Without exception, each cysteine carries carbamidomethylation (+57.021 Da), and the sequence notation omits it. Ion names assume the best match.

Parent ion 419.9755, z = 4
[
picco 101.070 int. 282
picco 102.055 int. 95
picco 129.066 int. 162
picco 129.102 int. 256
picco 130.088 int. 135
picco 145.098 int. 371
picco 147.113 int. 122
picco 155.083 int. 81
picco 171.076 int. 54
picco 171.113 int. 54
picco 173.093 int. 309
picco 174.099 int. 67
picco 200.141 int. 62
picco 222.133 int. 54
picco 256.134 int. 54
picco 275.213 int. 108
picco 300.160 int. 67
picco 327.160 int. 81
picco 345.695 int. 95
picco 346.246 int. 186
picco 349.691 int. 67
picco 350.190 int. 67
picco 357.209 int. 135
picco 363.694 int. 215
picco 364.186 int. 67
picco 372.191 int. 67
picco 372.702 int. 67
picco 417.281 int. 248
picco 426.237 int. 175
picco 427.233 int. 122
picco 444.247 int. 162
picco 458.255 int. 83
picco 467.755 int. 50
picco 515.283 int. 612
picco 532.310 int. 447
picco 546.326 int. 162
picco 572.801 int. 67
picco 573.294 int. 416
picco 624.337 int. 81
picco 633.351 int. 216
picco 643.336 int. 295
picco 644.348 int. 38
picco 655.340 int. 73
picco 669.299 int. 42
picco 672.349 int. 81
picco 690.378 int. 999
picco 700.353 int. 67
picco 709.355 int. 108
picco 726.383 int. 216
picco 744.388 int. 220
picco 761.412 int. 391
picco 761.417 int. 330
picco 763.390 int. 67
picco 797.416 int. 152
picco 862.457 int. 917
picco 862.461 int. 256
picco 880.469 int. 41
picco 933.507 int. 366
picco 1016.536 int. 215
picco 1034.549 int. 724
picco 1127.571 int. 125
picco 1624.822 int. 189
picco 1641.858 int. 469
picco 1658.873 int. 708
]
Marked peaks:
y1	147.113
y2	275.213
y3	346.246
y4	417.281
y5	546.326
y6	633.351
y7	690.378
y7++	345.695
y8	761.417
y9	862.461
y10	933.507
y11	1034.549
b3	357.209
b4	444.247
b5	515.283
b6	643.336
b7	744.388
b7++	372.702
y1-H2O	129.102
y1-NH3	130.088
y10-H2O++	458.255
y11-H2O	1016.536
y12-H2O++	572.801
y12-NH3++	573.294
b4-H2O	426.237
b7-H2O	726.383
b7-H2O++	363.694
b7-NH3++	364.186
b8-H2O	797.416
internal AG	129.066
internal TA-CO	145.098
internal TA-H2O	155.083
internal TA	173.093
internal AK	200.141
imm. Q	101.070
imm. E	102.055
internal TA isotope	174.099
Putative IDs:
* KVESAQTATAGSEAAKK: 99%
Chemical formula: C69H121N21O27
Precursor mass error: -0.7 ppm
Intensity explained: 66%
Bond coverage: 14 of 16
Neutral mass: 1675.873 Da

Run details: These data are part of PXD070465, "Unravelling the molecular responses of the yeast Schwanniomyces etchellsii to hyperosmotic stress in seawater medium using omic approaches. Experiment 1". Recorded for this sample: organism: Schwanniomyces etchellsii; strain: CECT 11406; material: yeast cells. Protease for the digest: trypsin. The measurements were made on TripleTOF 6600+.